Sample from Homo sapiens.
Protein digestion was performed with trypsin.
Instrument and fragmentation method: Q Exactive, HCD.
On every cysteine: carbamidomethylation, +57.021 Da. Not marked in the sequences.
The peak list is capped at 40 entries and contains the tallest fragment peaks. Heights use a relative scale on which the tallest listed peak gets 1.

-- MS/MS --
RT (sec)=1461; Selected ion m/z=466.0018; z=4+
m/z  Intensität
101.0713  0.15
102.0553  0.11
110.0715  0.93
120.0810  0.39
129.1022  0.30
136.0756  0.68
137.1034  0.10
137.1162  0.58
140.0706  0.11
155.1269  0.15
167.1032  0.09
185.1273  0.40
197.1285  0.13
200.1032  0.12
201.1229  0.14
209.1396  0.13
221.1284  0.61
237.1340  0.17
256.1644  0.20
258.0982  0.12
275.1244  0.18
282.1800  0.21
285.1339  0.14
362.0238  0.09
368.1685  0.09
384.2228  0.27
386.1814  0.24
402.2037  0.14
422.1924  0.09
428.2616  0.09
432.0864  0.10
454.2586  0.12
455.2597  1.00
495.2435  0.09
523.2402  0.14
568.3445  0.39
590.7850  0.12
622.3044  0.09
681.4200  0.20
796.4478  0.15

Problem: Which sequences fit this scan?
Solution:
* TFHHVYSGK[Label:13C(6)15N(2)]DLIAQAR[Label:13C(6)15N(4)] | 0.99

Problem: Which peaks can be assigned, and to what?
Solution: Imm-Q (101.0713), Imm-H (110.0715), Imm-F (120.0810), Imm-Y (136.0756), y(1) (185.1273), int AQ (200.1032), int HV-CO (209.1396), a(2) (221.1284), int HV (237.1340), y(2) (256.1644), int HH (275.1244), int FH (285.1339), b(3)-H2O (368.1685), y(3) (384.2228), b(3) (386.1814), int FHH (422.1924), y(4) (455.2597), a(4) (495.2435), b(4) (523.2402), y(5) (568.3445), b(10)++ (590.7850), b(5) (622.3044), y(7) (796.4478)

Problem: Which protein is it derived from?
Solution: Nucleolar RNA helicase 2 (DDX21, Q9NR30), residues 216 to 231.

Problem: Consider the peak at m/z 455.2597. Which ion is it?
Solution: m/z 455.2597 is labelled y(4), which refers to the last 4 residues (AQAR), charge 1+.

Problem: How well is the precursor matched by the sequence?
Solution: Taking 466.0013 as the calculated m/z, the error equals +1.1 ppm.